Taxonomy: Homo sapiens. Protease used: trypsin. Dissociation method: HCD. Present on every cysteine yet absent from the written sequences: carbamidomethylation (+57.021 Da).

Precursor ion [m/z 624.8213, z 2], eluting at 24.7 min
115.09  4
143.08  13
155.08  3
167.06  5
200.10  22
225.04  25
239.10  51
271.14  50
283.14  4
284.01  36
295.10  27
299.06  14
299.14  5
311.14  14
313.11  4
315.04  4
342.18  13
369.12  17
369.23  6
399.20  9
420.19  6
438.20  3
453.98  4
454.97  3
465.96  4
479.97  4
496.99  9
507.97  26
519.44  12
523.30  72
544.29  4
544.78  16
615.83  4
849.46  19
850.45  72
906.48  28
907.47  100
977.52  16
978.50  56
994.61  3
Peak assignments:
y3: 369.23
y5: 523.30
y8: 850.45
y9: 907.47
y10: 978.50
b2: 143.08
b3: 271.14
b4: 342.18
b5: 399.20
y11-H2O(2+): 544.78
a2: 115.09
GP internal: 155.08
AQ internal: 200.10
Peptide: AAQAGPTQ(+0.98)PGPPR (confidence 0.99)
Chemical formula: C53H85N17O18 | Matched intensity: 55% | Backbone bonds with an ion: 6 of 12 | Taxon: Homo sapiens | Neutral mass: 1247.628 Da